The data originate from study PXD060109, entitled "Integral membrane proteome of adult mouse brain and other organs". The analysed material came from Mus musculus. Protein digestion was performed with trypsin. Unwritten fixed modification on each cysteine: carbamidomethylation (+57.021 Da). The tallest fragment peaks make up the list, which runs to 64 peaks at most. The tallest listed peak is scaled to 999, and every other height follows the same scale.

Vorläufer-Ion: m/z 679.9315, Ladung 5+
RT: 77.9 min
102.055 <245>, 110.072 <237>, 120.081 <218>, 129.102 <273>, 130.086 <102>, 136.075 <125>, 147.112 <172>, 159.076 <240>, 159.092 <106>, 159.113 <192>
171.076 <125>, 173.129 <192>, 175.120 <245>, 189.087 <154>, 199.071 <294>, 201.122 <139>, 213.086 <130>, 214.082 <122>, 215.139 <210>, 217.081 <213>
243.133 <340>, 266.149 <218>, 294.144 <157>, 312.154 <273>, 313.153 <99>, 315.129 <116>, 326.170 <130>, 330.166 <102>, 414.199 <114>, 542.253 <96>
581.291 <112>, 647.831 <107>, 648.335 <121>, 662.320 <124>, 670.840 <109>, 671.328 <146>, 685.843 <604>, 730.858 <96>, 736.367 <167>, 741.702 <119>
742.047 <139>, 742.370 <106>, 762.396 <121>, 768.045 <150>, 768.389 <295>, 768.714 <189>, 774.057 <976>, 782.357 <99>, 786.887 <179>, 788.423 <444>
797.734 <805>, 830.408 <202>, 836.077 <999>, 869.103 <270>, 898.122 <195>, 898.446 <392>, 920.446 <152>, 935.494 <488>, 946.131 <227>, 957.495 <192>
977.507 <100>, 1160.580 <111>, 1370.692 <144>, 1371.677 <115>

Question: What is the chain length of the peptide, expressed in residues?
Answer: 31 residues.

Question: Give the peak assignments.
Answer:
175.120,y1 +R
788.423,y7
935.494,y8 +F
1370.692,y12
685.843,y12++
736.367,y13++ +T
786.887,y14++ +T
741.702,y19+++
1160.580,y20++ +P
774.057,y20+++
797.734,y21+++ +A
836.077,y22+++ +D
869.103,y23+++ +V
898.122,y24+++ +S
946.131,y26+++ +GS
217.081,b2 +ES
330.166,b3 +L
199.071,b2-H2O
312.154,b3-H2O
542.253,b5-H2O
102.055,a1
189.087,a2
159.076,TG internal
173.129,SL-CO internal
201.122,SL internal
215.139,LE-CO internal
243.133,LE internal
266.149,APP internal
313.153,TPN internal
414.199,TTPN internal
110.072,H immonium
120.081,F immonium
136.075,Y immonium

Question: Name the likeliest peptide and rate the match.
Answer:
1) ESLETGSSVDAPPRPYHTTPNSHFGTENVLR - 99%

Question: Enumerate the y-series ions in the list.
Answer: y1, y7, y8, y12, y13, y14, y19, y20, y21, y22, y23, y24 and y26.

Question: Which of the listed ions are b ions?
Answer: b2 and b3.

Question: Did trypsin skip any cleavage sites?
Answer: Zero.